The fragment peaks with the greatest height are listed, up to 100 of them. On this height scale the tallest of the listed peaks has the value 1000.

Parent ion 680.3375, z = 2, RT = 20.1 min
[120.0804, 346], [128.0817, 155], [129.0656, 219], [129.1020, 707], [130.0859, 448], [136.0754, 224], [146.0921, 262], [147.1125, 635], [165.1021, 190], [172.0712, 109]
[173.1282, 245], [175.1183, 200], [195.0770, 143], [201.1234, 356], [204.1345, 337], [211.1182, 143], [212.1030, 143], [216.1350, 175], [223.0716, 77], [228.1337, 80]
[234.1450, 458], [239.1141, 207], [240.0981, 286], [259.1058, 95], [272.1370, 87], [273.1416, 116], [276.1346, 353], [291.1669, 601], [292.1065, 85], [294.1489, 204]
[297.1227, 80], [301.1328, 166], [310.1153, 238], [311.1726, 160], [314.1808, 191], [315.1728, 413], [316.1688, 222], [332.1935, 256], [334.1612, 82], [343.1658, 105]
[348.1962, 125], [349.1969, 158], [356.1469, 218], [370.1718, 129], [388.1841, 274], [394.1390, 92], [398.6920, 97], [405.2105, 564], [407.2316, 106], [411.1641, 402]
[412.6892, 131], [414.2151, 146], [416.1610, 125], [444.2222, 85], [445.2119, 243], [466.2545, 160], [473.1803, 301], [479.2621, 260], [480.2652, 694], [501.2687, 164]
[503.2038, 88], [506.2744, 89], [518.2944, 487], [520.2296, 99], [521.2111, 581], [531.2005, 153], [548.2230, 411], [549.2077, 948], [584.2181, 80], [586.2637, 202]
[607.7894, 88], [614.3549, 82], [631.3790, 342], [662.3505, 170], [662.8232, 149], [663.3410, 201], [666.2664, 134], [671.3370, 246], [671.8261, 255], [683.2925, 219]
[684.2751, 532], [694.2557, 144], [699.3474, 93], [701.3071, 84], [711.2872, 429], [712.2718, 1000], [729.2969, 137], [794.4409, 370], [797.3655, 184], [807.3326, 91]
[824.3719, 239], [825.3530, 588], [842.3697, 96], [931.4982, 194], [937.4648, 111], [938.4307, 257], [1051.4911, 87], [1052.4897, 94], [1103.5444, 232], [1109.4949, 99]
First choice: QQGDHYILNGSK 0.99
Modifications: none; Calculated monoisotopic mass: 1358.6579 Da; Mass error: +1.9 ppm; Matched intensity: 55%; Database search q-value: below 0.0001; Species: Mus musculus; Stretches of unproven order: G3-D4
Fragment annotation:
712.2718,b6-NH3
549.2077,b5-NH3
129.1020,y1-H2O
147.1125,y1
291.1669,y3
825.3530,b7-NH3
405.2105,y4
518.2944,y5
234.1450,y2
130.0859,y1-NH3
711.2872,b6-H2O
548.2230,b5-H2O
411.1641,b4-H2O
794.4409,y7
631.3790,y6
473.1803,internal GDHY
240.0981,b2-NH3
388.1841,y4-NH3
938.4307,b8-NH3
671.8261,parent-NH3^2
671.3370,parent-H2O^2
824.3719,b7-H2O
310.1153,internal GDH
1103.5444,y10
136.0754,Imm-Y
356.1469,b6-H2O^2
239.1141,b2-H2O
931.4982,y8
216.1350,y2-H2O
501.2687,y5-NH3
466.2545,y8^2
414.2151,internal HYI
729.2969,b6
412.6892,b7-H2O^2
172.0712,internal NG
1109.4949,b10-NH3
259.1058,internal NGS
1052.4897,b9-NH3
607.7894,y11-NH3^2
1051.4911,b9-H2O
614.3549,y6-NH3
297.1227,b3-NH3
228.1337,internal LN

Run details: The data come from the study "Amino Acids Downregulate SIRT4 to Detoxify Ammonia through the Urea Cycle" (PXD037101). Species sampled: Mus musculus. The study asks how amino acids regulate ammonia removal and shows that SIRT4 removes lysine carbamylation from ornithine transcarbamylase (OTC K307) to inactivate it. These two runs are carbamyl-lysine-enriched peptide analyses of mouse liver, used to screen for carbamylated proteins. Sample details: material: liver; extract: carbamyl-lysine peptide immunoenrichment. enzyme=trypsin. Setup: Orbitrap Fusion Lumos, HCD.